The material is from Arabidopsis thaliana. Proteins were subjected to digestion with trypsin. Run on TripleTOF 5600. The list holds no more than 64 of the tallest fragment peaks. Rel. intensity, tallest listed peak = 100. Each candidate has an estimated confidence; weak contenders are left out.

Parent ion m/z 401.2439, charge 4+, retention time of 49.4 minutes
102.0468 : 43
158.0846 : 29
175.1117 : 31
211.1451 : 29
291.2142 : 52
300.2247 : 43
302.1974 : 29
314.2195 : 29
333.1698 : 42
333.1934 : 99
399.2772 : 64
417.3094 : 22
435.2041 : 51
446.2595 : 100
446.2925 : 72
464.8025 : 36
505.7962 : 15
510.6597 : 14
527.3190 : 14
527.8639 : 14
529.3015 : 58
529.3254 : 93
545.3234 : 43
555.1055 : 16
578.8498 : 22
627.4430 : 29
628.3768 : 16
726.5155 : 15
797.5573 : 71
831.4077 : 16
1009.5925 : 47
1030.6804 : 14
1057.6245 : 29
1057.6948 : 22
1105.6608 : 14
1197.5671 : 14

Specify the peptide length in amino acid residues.
It contains 12 residues.

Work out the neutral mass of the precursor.
1600.946 Da, the result of (m/z minus 1.00728) times 4.

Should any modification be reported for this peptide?
Yes, it bears an iTRAQ 4-plex tag on the N-terminus and an iTRAQ 4-plex tag on K1.

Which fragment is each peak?
333.1934  y3 +ASR
417.3094  b1 +[iTRAQ4plex]-K[iTRAQ4plex]
627.4430  b3 +PI
314.2195  b3²⁺
726.5155  b4 +V
797.5573  b5 +A
399.2772  b5²⁺
464.8025  b6²⁺ +M
1057.6245  b7 +E
529.3254  b7²⁺
578.8498  b8²⁺ +V

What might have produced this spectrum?
[iTRAQ4plex]-K[iTRAQ4plex]PIVAMEVLASR (99%)

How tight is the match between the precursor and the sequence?
The calculated value is m/z 401.2467, and the resulting error is -7.1 ppm.